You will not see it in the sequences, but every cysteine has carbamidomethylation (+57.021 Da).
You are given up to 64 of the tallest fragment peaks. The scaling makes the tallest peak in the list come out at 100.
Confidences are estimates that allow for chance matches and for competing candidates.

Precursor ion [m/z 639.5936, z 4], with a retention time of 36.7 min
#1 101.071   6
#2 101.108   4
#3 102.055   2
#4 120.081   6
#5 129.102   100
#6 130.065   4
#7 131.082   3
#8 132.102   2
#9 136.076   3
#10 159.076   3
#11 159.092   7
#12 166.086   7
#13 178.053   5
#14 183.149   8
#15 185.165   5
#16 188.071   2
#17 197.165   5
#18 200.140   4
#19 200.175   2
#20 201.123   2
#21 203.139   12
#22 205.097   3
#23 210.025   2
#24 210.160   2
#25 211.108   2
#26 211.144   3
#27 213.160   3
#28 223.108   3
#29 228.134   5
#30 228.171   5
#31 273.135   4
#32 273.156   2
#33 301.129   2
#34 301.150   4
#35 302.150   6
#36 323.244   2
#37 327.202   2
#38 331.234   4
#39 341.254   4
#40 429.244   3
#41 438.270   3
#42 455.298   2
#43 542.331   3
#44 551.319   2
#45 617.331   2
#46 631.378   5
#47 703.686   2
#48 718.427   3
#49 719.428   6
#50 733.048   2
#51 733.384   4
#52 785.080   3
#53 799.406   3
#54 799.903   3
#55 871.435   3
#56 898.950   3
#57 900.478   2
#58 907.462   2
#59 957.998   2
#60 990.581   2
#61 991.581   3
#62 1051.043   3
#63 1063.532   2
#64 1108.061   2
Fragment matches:
* 203.139 = y2 +LA
* 331.234 = y3 +K
* 631.378 = y7
* 900.478 = y17++
* 957.998 = y18++ +D
* 1051.043 = y19++ +W
* 1108.061 = y20++ +N
* 228.171 = b2 +KV
* 341.254 = b3 +I
* 455.298 = b4 +N
* 871.435 = b7 +WDD
* 799.406 = b13++
* 898.950 = b15++ +QA
* 1063.532 = b19++
* 785.080 = b21+++ +VK
* 210.160 = b2-H2O
* 211.144 = b2-NH3
* 323.244 = b3-H2O
* 438.270 = b4-NH3
* 101.108 = a1
* 200.175 = a2
* 273.156 = KSG internal
* 301.150 = SGGV internal
* 327.202 = VIN internal
* 101.071 = immonium Q
* 102.055 = immonium E
* 159.092 = immonium W
* 799.903 = b13++ M+1
Candidate sequences:
- KVINWDDVENRLDQAKSGGVKLA: 99%
Calculated monoisotopic mass: 2554.3503 Da | Precursor mass error: -2.0 ppm | Intensity explained: 31% | Backbone bonds with an ion: 12 of 22 | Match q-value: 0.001 | Neutral mass: 2554.345 Da

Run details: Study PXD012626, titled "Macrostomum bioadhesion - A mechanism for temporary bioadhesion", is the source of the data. The analysed material came from Macrostomum lignano. Sample conditions: strain: DV1; material: adhesive footprints. Proteolytic enzyme: chymotrypsin. Acquisition: HCD on Q Exactive.